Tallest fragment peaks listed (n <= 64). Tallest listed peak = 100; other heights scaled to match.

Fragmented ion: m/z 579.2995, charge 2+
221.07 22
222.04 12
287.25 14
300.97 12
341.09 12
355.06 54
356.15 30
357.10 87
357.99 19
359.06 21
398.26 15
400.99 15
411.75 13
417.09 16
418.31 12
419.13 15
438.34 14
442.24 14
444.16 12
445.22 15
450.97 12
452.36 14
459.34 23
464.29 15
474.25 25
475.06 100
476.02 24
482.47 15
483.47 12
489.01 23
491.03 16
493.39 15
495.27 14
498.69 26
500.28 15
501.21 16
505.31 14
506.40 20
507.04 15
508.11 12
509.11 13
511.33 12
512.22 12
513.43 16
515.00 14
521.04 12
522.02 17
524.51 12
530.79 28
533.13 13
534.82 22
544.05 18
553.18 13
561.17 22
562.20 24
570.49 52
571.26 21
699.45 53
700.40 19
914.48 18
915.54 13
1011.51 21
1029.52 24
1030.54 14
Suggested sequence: KDNTPQQAQK
Match confidence: 0.99
Next best: nothing close
Modified residues: none
Mass error: +0.7 ppm
Bonds covered: 6 of 9
What each peak is: {"y4": 474.25, "y6": 699.45, "y7 2+": 400.99, "y8": 914.48, "y9": 1029.52, "b4": 459.34, "b9": 1011.51, "b3-NH3": 341.09, "b4-NH3": 442.24, "prec-H2O 2+": 570.49, "y6 isotope": 700.40, "y8 isotope": 915.54, "y9 isotope": 1030.54}

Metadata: Experimental condition: organism: enrichment culture (Acetobacterium wieringae and Comamonas sp.); material: cells; medium: H2/bicarbonate minimal medium; treatment: no isoprene; time: 10 days. Cleaved with trypsin. The peptide ions were fragmented by HCD; the mass spectrometer was Orbitrap Fusion Lumos. Fragments were measured at unit resolution, so match them within 0.5 m/z.